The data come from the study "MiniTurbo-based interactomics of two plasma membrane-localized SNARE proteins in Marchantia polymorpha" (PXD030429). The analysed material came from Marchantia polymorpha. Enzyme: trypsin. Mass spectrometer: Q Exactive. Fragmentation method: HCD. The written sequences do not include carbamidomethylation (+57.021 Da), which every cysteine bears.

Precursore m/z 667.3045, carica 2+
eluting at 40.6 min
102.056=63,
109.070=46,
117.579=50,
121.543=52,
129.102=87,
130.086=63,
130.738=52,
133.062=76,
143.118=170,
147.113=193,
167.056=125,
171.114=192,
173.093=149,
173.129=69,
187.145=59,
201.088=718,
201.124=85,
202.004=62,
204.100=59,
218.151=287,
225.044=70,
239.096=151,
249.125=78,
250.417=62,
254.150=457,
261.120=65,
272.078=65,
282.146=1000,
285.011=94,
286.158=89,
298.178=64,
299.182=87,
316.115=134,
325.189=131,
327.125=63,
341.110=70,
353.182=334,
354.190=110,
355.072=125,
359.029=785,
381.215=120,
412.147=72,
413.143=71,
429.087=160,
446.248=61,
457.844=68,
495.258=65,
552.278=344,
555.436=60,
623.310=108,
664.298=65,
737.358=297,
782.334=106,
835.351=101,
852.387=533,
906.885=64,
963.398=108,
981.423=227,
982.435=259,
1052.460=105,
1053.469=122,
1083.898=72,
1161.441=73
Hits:
1. (-17.03)-QAVAEDNAGNYAK | 0.99
Formula: C56H84N16O22
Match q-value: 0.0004
Source protein: Vesicle-fusing ATPase (AXG93_1847s1450, A0A176VH70)
Position in protein: 396-408
Residues whose order the peaks leave open: Q1-V3
Peak assignments: imm. E 102.056, y1-18 129.102, y1-17 130.086, internal-AV-28 143.118, y1 147.113, internal-AV 171.114, internal-AE-28 173.093, internal-AE 201.088, y2-17 201.124, y2 218.151, a3 254.150, b3 282.146, internal-AED 316.115, a4 325.189, b4 353.182, y3 381.215, y4 495.258, y5 552.278, y6 623.310, y7 737.358, b8 782.334, y8 852.387, y9 981.423, y10 1052.460, y10 13C 1053.469